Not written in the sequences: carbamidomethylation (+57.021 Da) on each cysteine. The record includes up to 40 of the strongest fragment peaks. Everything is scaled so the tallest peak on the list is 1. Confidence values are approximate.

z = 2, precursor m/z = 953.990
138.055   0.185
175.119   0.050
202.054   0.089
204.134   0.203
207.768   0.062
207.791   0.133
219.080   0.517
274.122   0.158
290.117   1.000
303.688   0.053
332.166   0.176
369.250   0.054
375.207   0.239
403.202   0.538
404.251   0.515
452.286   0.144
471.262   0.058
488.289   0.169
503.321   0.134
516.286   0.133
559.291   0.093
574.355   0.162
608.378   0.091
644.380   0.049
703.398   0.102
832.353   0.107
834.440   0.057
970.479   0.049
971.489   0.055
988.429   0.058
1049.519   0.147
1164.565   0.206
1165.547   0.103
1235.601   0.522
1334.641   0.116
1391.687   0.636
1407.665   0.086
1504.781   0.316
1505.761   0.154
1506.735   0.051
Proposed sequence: AM(ox)ALLGVADSQMEAVSLGK [secure]
Modifications: oxidation on M2
Calculated monoisotopic mass: 1905.9540 Da
Explained intensity: 77%
Backbone bonds with an ion: 13 of 18
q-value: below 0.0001
Protein: Peptidoglycan-associated lipoprotein (pal, A0A117X2F5)
Position in protein: 126-144
Order not fixed by the main ion series: A1-M2, G6-V7, S10-Q11, S16-L17, G18-K19
Annotation: 204.13 (y2), 404.25 (y4), 503.32 (y5), 574.36 (y6), 703.40 (y7), 834.44 (y8), 1049.52 (y10), 1164.57 (y11), 1235.60 (y12), 1391.69 (y14), 1504.78 (y15), 219.08 (b2), 290.12 (b3), 403.20 (b4), 516.29 (b5), 452.29 (b5-CH4SO), 608.38 (b7-CH4SO), 375.21 (a4), 488.29 (a5), 332.17 (internal M(ox)AL)

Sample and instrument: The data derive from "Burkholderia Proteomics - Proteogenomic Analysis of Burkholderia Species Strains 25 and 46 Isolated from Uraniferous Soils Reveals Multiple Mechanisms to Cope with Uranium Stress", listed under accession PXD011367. The analysed material came from Burkholderia sp. H5.7(2011). Two Burkholderia strains isolated from uranium-contaminated soil were grown in microcosms with or without uranyl nitrate to study how they cope with uranium stress. Cell proteomes from treated and untreated cultures at day 1, the time of maximum uranium depletion, were compared by label-free shotgun proteomics alongside genome sequencing. Sample conditions: strain: SRS-46; genome: SAMN08567954; material: cells; treatment: untreated (no uranium); dose: 0 µM uranium; time: 1 day; medium: 4 M medium with 0.04% yeast extract. Enzyme used for proteolysis: trypsin. MS used: Q Exactive.